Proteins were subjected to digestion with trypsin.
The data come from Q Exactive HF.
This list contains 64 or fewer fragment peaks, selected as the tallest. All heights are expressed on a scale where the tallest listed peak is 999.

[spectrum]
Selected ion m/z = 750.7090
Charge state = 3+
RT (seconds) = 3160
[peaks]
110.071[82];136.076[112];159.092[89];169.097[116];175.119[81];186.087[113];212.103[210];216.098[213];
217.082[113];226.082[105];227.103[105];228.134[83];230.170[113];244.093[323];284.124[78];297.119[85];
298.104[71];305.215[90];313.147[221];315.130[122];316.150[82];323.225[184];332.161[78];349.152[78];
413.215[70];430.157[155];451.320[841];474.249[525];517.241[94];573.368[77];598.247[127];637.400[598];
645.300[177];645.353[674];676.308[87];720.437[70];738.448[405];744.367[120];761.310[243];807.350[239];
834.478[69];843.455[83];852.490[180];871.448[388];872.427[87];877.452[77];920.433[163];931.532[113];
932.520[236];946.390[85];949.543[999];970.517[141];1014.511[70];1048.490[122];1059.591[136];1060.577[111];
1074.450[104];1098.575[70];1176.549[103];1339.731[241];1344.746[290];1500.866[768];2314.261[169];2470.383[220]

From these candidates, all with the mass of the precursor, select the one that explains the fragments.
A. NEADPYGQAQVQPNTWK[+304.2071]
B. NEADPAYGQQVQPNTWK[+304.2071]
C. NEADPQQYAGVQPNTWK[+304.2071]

B. Matched b and y ions stand at 10 for A, 12 for B and 10 for C.

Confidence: very high, 99%
Peak assignments:
ion	m/z
y5	949.543
y1	451.320
y2	637.400
y3	738.448
b2	244.093
b7	761.310
y5-NH3	932.520
a2	216.098
int PN	212.103
y4	852.490
int PAYGQQ	645.300
b4	430.157
y6-H2O	1059.591
b6	598.247
b3	315.130
int PA	169.097
int GQ	186.087
y5-H2O	931.532
imm. Y	136.076
y6-NH3	1060.577
b2-H2O	226.082
b10	1074.450
int PAYGQ	517.241
intact tag	305.215
imm. W	159.092
b9	946.390
b3-H2O	297.119
int QV	228.134
int YGQ	349.152
int ADP	284.124
int PAY	332.161
b3-NH3	298.104
int GQQV	413.215
y3-H2O	720.437
y4-H2O	834.478